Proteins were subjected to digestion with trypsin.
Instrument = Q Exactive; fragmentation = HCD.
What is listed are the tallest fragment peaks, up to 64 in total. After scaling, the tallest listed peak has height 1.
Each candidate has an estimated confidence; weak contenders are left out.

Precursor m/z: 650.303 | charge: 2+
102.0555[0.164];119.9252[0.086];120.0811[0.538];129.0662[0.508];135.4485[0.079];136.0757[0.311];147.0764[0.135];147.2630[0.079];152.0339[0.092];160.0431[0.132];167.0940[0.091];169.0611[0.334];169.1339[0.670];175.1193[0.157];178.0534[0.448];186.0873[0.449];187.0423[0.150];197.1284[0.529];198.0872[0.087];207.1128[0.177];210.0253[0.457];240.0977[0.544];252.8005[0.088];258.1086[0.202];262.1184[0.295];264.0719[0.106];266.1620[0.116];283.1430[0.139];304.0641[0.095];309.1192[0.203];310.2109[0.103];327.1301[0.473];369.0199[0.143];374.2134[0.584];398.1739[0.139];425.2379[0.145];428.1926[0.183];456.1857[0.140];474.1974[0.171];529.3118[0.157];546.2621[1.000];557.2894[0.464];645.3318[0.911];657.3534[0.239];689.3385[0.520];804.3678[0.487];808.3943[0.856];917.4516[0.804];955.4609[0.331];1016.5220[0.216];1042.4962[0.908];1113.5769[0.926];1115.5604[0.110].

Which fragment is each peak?
y6 = 546.26; y7 = 645.33; y10 = 1042.50; y8 = 808.39; y4 = 374.21; b2-H2O = 240.10; imm(F) = 120.08; AG internal = 129.07; b3-H2O = 327.13; y9 = 955.46; imm(Y) = 136.08; b2 = 258.11; b4-H2O = 474.20; a1 = 102.06; y1 = 175.12; SFY internal = 398.17

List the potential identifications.
EQSFYVGDAAGR (99%)
Apparently also in the isolation window: GQPVLDC(cam)GSPIR/2 at m/z 649.83, with b2 = 186.09; y5 = 529.31; y6 = 689.34; y7 = 804.37; y8 = 917.45; y9 = 1016.52; y10 = 1113.58